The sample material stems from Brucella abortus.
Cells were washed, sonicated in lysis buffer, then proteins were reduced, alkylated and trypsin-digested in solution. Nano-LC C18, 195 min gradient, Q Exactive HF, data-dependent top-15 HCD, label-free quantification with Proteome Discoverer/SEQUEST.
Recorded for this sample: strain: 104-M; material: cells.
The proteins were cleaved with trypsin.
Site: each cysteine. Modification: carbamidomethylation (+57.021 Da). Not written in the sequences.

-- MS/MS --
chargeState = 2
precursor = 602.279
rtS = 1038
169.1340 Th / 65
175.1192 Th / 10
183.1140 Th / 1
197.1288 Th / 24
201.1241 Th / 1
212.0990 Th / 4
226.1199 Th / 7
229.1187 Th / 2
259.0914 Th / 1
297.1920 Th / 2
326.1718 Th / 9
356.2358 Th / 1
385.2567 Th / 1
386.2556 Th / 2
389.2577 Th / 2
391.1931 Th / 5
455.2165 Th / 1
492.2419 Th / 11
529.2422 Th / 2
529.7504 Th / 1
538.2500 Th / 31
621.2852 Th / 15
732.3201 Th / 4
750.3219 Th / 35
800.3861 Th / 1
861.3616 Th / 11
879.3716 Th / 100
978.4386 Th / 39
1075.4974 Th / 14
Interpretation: GAPVEEETSER
Confidence in the match: secure
PTMs: none
Molecular formula: C48H78N14O22
Monoisotopic mass: 1202.5415 Da
Backbone bonds with an ion: 8 of 10
Protein match: Pseudouridine synthase (BruAb2_0201, Q579N9)
Fragment ions:
* 169.1340 = int(PV-28)
* 175.1192 = y1
* 197.1288 = int(PV)
* 201.1241 = int(VE-28)
* 226.1199 = b3
* 229.1187 = int(VE)
* 259.0914 = int(EE)
* 326.1718 = int(PVE)
* 391.1931 = y3
* 455.2165 = int(PVEE)
* 492.2419 = y4
* 529.2422 = y9-18^2+
* 538.2500 = y9^2+
* 621.2852 = y5
* 732.3201 = y6-18
* 750.3219 = y6
* 861.3616 = y7-18
* 879.3716 = y7
* 978.4386 = y8
* 1075.4974 = y9